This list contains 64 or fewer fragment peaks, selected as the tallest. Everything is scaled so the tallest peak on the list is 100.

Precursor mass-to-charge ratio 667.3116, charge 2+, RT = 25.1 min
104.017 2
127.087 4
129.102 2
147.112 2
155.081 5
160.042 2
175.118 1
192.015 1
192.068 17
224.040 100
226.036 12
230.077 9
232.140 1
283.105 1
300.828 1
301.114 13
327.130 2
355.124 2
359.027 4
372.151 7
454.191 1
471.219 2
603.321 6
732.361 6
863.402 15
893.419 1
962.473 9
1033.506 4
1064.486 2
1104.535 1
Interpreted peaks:
m/z 175.118: y1
m/z 232.140: y2
m/z 603.321: y6
m/z 732.361: y7
m/z 863.402: y8
m/z 962.473: y9
m/z 1033.506: y10
m/z 1104.535: y11
m/z 230.077: b2
m/z 301.114: b3
m/z 372.151: b4
m/z 471.219: b5
m/z 283.105: b3-18
m/z 355.124: b4-17
m/z 454.191: b5-17
Top candidate: DNAAVMEGSQVGR - firm
Modified residues: none
Formula: C52H88N18O21S
Monoisotopic mass: 1332.6092 Da
Share of listed intensity explained: 34%
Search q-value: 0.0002
Stretches of unproven order: D1-N2, G8-V11

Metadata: Protein cleavage by trypsin. The experiment used Q Exactive HF as its mass spectrometer.